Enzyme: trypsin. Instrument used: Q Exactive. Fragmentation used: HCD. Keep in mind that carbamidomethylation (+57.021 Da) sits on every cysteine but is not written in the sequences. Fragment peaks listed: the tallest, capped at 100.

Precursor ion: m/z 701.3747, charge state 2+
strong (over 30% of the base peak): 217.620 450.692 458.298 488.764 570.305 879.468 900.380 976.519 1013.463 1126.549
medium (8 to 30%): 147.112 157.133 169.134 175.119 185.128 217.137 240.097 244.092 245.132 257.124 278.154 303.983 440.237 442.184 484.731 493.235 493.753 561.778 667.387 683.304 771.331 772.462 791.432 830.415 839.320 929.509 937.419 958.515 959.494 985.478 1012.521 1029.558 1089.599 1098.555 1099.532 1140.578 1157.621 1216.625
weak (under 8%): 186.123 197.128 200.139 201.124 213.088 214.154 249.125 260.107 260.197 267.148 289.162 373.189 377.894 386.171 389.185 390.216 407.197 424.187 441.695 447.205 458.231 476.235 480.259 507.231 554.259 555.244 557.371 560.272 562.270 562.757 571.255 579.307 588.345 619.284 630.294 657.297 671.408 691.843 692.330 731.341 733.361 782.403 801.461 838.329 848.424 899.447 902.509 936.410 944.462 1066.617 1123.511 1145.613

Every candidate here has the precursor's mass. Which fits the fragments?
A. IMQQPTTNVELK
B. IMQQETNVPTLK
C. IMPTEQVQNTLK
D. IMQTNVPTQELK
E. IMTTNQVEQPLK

Option B: IMQQETNVPTLK.

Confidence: very strong
What each peak is: 147.11: y1; 217.14: a2; 245.13: b2; 260.20: y2; 373.19: b3; 458.30: y4; 557.37: y5; 570.31: y10-H2O^2; 579.31: y10^2; 630.29: b5; 671.41: y6; 731.34: b6; 772.46: y7; 944.46: b8; 1012.52: y9-NH3; 1029.56: y9; 1140.58: y10-NH3; 1157.62: y10